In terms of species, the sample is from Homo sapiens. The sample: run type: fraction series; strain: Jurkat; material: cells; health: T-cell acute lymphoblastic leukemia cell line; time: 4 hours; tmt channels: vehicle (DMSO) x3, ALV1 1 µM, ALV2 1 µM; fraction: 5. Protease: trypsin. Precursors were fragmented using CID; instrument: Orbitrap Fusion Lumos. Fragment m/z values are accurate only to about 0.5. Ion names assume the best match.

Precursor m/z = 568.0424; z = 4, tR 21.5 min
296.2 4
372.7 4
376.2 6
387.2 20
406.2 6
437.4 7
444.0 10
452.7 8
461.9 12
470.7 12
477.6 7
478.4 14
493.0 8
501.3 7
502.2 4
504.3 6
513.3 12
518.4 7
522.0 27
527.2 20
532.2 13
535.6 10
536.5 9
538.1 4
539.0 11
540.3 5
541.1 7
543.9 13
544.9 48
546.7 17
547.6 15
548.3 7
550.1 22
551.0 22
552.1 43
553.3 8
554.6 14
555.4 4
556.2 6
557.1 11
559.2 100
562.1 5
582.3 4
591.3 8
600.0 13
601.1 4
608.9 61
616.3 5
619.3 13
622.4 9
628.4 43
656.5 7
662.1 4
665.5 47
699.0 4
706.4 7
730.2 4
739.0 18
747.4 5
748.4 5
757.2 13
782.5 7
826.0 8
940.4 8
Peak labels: {"387.2": "y3", "544.9": "y7^2+", "608.9": "y8^2+", "665.5": "y9^2+", "739.0": "y10^2+", "782.5": "y11^2+", "522.0": "y11^3+", "826.0": "y12^2+", "619.3": "b5", "706.4": "b6", "940.4": "b8", "470.7": "b8^2+", "527.2": "b9^2+", "628.4": "b14^3+", "461.9": "b8-18^2+", "591.3": "b10^2+ or a5"}
Call: ERYGISSM(+15.99)IQSQEK(+229.16)PDR, very strong, 99%
Theoretical neutral mass: 2268.1371 Da | Precursor error: +1.5 ppm | Explained intensity: 40% | Cleavages seen: 7 of 16 | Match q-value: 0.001 | Organism: Homo sapiens | Neutral mass: 2268.140 Da | Residues whose order the peaks leave open: E1-I5, S11-K14, P15-R17